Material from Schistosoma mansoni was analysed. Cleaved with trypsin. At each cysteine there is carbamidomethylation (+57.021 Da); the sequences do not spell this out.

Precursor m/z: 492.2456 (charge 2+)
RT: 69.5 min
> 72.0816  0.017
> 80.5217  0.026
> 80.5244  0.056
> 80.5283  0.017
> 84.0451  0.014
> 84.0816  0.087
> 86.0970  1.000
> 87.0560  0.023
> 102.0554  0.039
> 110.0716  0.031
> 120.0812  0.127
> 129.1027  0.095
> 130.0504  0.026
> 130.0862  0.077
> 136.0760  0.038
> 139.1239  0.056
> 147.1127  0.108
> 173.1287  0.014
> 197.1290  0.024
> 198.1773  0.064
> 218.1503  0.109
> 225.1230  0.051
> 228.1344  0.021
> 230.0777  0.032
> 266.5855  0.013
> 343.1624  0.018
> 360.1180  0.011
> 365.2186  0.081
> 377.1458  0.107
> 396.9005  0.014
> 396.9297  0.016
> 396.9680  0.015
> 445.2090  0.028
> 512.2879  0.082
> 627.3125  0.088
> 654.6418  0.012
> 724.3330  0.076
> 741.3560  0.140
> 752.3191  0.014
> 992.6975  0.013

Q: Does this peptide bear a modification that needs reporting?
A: Yes, it bears acetylation on the N-terminus.

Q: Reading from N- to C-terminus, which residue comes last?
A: Lysine, K.

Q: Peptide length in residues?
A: 8 residues in total.

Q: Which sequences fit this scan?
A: [Acetyl]-SLNDFFAK (0.99)

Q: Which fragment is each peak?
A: imm L/I = 86.0970; y6 = 741.3560; imm F = 120.0812; y2 = 218.1503; y1 = 147.1127; internal NDF = 377.1458; y1-H2O = 129.1027; y5 = 627.3125; imm K-NH3 = 84.0816; y4 = 512.2879; y3 = 365.2186; y1-NH3 = 130.0862; y6-NH3 = 724.3330; b2-H2O = 225.1230; a1 = 102.0554; internal ND = 230.0777; b1 = 130.0504; imm N = 87.0560; internal LN = 228.1344; internal LND = 343.1624

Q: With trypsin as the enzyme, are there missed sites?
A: Count: 0.